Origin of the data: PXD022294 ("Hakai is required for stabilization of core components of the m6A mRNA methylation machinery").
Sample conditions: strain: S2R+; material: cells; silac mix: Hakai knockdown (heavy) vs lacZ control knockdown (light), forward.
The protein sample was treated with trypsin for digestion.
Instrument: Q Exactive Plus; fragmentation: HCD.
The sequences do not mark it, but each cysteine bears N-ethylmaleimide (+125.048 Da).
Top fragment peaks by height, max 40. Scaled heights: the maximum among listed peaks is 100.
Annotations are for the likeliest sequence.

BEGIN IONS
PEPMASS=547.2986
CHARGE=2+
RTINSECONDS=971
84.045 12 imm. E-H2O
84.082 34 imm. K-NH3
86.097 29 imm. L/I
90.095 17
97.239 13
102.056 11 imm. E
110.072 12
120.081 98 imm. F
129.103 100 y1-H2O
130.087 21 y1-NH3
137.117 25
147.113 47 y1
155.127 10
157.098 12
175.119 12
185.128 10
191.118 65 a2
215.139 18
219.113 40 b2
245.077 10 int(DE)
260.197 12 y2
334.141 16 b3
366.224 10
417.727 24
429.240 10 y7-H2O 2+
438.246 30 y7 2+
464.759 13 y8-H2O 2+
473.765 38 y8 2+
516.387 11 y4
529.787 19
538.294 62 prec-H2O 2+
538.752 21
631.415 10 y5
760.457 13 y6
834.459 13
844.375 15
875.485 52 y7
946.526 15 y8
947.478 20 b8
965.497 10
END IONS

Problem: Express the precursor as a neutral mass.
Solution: 1092.583 Da, the result of (m/z minus 1.00728) times 2.

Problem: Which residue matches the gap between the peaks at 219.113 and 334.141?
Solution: A residue mass of 115.027, that of aspartate (D), matches the observed gap of 115.028.

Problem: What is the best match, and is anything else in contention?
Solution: FADEDKKLK 99%

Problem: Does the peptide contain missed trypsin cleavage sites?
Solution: 2; cleavage was missed after K6 and K7.

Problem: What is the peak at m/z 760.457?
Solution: Assignment for m/z 760.457: y6, i.e. the last 6 residues (EDKKLK), charge 1+.